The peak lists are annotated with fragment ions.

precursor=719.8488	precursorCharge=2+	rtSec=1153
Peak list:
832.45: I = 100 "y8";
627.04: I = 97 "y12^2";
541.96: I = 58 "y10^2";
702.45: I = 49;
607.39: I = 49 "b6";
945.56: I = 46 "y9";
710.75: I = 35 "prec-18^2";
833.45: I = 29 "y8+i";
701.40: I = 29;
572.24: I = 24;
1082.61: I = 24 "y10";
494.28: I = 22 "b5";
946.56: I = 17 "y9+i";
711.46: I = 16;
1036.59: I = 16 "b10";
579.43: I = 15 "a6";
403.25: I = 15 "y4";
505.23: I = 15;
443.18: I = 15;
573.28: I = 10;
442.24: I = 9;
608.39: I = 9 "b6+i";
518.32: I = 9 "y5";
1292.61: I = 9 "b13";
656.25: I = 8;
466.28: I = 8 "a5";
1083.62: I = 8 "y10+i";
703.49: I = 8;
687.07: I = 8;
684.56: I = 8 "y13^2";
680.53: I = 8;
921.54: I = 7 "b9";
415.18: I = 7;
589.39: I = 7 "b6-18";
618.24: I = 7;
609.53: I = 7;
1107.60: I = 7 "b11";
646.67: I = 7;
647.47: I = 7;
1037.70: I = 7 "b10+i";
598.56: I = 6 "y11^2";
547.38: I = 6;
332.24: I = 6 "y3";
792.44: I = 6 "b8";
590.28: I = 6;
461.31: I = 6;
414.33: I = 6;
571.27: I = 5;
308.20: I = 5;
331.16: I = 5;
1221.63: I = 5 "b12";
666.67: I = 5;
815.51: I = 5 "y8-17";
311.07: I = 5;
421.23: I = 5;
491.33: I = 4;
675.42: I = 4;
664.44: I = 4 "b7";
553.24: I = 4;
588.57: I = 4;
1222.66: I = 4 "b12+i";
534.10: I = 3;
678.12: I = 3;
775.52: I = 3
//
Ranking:
- ADGIHIGQEDANAK 0.99
Mods: none
Formula: C59H95N19O23
Matched intensity: 67%
Cleavages seen: 13 of 13
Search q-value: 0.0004
Protein match: Thiamine-phosphate synthase (thiE, P39594)
Protein positions: 90-103
Precursor neutral mass: 1437.683 Da
Order taken from the database: none

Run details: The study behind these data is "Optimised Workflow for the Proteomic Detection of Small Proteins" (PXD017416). Sample source (organism): Bacillus subtilis subsp. subtilis str. 168. Recorded for this sample: strain: 168 trp+; material: cells (intracellular proteins); extract: Lys-C digest; method: LTQ Orbitrap Elite, CID. Precursors were fragmented using CID. The fragment scans are low resolution (about ±0.5 m/z).